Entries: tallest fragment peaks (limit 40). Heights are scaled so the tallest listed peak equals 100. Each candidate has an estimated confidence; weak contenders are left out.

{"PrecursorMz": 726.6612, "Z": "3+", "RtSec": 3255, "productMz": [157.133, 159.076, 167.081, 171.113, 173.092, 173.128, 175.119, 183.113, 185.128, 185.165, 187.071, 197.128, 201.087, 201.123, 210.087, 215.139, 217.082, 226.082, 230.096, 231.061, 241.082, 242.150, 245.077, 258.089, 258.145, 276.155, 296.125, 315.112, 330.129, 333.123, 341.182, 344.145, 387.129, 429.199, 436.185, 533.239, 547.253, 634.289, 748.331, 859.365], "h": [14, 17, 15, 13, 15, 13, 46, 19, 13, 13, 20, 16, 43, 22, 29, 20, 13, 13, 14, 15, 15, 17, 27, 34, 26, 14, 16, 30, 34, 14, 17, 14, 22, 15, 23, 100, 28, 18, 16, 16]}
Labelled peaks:
| m/z | ion |
|---|---|
| 533.239 | y4 |
| 330.129 | internal AEE |
| 315.112 | b3-H2O |
| 210.087 | y3-NH3++ |
| 258.145 | y2-H2O |
| 436.185 | y3 |
| 634.289 | y5 |
| 159.076 | b2 |
| 748.331 | y6 |
| 859.365 | y7-NH3 |
| 429.199 | internal LADE |
| 276.155 | y2 |
| 333.123 | b3 |
| 344.145 | internal DEV |
Peptide: ASC[+71.0371]LADEVAEEIQNTPC[+57.0215]EK, 40%; another sequence or form, 60%
Neutral mass: 2176.962 Da

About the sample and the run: Proteolysis: trypsin. The spectra were recorded with HCD fragmentation.